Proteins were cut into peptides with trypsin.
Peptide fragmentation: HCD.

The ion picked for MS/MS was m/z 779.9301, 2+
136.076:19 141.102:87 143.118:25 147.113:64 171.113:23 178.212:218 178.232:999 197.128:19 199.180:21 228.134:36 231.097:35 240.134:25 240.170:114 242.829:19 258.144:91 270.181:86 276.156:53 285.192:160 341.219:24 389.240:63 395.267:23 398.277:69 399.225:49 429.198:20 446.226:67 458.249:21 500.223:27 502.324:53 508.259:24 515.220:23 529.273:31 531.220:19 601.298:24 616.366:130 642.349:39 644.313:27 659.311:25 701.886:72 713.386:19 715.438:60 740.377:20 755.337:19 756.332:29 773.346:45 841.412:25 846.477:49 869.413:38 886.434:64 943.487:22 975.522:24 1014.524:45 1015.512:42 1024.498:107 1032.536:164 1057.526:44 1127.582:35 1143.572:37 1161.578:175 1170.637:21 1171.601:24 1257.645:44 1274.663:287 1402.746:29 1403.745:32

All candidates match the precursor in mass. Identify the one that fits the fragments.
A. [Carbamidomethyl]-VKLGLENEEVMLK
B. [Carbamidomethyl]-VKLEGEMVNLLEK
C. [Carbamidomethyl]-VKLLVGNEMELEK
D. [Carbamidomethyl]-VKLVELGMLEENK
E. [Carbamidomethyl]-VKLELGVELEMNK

It is B, [Carbamidomethyl]-VKLEGEMVNLLEK.

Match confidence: 0.85
Ions assigned:
ion	m/z
y1	147.11
int. NL	228.13
y2-H2O	258.14
y2	276.16
b2	285.19
int. NLL	341.22
y3	389.24
b3	398.28
int. LEGE	429.20
y4	502.32
y9-NH3 2+	508.26
b9 2+	529.27
y5	616.37
b11 2+	642.35
y12 2+	701.89
b6	713.39
y6	715.44
y7	846.48
b8	943.49
y8	975.52
y9-H2O	1014.52
y9-NH3	1015.51
y9	1032.54
b9	1057.53
y10-H2O	1143.57
y10	1161.58
b10	1170.64
y11-NH3	1257.65
y11	1274.66
y12	1402.75
y12 iso1	1403.75